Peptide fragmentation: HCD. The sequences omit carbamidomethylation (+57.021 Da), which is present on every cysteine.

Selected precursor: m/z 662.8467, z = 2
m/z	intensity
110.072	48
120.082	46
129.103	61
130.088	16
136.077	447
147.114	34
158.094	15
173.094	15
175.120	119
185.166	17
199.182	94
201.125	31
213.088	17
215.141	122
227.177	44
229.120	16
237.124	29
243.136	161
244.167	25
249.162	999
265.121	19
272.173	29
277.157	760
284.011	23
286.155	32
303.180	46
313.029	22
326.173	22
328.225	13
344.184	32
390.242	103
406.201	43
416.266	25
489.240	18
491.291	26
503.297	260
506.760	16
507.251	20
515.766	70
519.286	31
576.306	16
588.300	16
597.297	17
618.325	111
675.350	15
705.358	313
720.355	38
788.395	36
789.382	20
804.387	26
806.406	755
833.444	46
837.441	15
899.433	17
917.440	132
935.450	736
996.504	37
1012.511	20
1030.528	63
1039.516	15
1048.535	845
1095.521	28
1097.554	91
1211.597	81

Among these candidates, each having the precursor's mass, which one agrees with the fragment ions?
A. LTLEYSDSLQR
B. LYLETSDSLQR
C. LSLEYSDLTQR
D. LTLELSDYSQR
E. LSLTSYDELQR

LYLETSDSLQR, candidate B. b and y ions that find a matching peak: 9 for A, 13 for B, 4 for C, 5 for D and 5 for E.

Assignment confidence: high
Identified fragments: 249.162 [a2]; 1048.535 [y9]; 277.157 [b2]; 806.406 [y7]; 935.450 [y8]; 136.077 [imm. Y]; 705.358 [y6]; 503.297 [y4]; 243.136 [internal LE]; 917.440 [y8-18]; 215.141 [internal LE-28]; 175.120 [y1]; 618.325 [y5]; 390.242 [b3]; 1211.597 [y10]; 515.766 [y9-18(2+)]; 1030.528 [y9-18]; 303.180 [y2]; 406.201 [internal YLE]; 788.395 [y7-18]; 344.184 [internal LET]; 286.155 [y2-17]; 201.125 [internal SL]; 519.286 [b4]; 491.291 [a4]; 804.387 [b7-18]; 416.266 [y3]; 326.173 [internal LET-18]; 789.382 [y7-17]; 507.251 [internal YLET]; 597.297 [y10-18(2+)]; 158.094 [y1-17]